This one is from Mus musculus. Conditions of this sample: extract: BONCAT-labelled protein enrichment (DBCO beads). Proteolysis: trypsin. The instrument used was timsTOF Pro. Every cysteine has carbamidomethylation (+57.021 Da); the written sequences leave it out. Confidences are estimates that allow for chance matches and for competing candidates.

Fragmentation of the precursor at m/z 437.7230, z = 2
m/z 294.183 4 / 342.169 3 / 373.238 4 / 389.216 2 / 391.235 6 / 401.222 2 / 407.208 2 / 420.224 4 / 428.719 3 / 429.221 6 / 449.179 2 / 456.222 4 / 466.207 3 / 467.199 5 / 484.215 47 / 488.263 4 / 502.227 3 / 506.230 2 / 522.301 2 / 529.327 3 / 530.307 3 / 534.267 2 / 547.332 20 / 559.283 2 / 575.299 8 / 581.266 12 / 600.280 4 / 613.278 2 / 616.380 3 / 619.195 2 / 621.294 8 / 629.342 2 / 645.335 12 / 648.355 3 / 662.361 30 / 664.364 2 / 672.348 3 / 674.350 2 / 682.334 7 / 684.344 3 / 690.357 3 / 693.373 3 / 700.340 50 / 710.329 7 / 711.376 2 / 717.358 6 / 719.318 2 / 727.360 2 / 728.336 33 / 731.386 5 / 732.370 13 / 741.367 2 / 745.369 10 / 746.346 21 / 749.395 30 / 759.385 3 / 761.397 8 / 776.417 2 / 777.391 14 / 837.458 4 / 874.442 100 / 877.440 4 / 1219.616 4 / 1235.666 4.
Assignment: (+27.99)-PSDRPFK [85%]; alternatively another sequence or form [15%]
Mods: formylation on the N-terminus | Calculated monoisotopic mass: 873.4345 Da | Precursor mass error: -3.4 ppm | Share of listed intensity explained: 68% | Cleavages seen: 6 of 6 | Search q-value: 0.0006 | Protein's organism: Mus musculus | Neutral mass: 873.431 Da
Peaks accounted for: 294.183 = y2; 391.235 = y3; 428.719 = prec-18^2; 456.222 = a4; 466.207 = b4-18; 484.215 = b4; 529.327 = y4-18; 530.307 = y4-17; 547.332 = y4; 581.266 = b5; 645.335 = y5-17; 662.361 = y5; 700.340 = a6; 710.329 = b6-18; 728.336 = b6; 731.386 = y6-18; 732.370 = y6-17; 749.395 = y6; 874.442 = prec